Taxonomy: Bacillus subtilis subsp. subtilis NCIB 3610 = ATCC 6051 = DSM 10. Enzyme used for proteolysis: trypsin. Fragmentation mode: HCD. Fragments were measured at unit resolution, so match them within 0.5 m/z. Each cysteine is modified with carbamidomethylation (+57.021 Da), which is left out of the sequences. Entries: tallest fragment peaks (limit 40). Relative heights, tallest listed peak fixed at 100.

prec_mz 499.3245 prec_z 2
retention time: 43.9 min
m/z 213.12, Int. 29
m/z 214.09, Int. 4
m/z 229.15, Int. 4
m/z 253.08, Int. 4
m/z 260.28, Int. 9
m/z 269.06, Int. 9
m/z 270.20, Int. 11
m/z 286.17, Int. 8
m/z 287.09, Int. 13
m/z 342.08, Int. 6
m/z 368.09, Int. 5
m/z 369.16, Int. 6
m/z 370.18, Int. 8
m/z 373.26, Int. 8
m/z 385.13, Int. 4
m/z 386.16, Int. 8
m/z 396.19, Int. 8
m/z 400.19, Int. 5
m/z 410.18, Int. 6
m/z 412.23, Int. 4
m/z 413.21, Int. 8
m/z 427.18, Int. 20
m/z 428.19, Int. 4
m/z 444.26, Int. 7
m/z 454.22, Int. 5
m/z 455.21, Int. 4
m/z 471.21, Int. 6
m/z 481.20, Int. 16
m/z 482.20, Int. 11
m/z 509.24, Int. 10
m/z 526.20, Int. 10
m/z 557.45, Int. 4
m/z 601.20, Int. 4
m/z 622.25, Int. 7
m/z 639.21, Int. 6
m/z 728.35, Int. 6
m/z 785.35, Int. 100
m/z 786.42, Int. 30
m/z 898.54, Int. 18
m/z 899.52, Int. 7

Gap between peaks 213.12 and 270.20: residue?
The match is glycine (G): gap 57.08, residue mass 57.02.

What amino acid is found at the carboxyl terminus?
K, lysine.

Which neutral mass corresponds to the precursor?
The value is 996.634 Da, the product of (m/z − 1.00728) and 2.

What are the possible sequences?
1. VLGGNLALLK: 99%

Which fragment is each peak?
785.35 (y8) | 786.42 (y8 M+1) | 213.12 (b2) | 427.18 (y4-NH3) | 898.54 (y9) | 270.20 (b3) | 260.28 (y2) | 373.26 (y3) | 413.21 (a5) | 444.26 (y4) | 899.52 (y9 M+1) | 728.35 (y7) | 253.08 (b3-NH3) | 428.19 (y4-NH3 M+1) | 557.45 (y5)

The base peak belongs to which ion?
The peak at m/z 785.35 is y8: the last 8 residues (GGNLALLK), charge 1+.

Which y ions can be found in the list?
y2, y3, y4, y5, y7, y8 and y9.

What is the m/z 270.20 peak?
m/z 270.20 is assigned as b3, that is, the first 3 residues (VLG), charge 1+.

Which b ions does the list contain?
b2 and b3.